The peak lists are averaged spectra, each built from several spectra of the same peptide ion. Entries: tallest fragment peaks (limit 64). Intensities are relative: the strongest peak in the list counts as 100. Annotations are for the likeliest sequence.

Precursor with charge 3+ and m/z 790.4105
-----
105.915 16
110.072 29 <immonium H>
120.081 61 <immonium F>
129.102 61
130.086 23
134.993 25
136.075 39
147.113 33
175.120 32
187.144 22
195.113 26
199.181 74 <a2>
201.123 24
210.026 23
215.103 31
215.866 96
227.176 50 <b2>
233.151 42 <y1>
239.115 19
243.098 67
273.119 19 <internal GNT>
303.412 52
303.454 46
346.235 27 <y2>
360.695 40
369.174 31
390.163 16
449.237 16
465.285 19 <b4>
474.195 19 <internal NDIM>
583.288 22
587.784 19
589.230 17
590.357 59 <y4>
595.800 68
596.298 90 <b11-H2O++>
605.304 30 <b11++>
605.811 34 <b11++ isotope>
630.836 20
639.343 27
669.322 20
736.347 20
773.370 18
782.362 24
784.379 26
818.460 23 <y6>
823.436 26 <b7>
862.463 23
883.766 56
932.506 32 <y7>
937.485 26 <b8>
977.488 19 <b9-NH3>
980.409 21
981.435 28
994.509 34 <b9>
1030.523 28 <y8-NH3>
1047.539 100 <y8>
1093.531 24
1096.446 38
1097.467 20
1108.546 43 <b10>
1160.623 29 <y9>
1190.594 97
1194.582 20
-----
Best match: IITHPNFNGNTLDNDIMLIK(hib), 0.99
Intensity explained: 40%

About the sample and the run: Species of origin: Escherichia coli. Spectra were acquired by HCD fragmentation.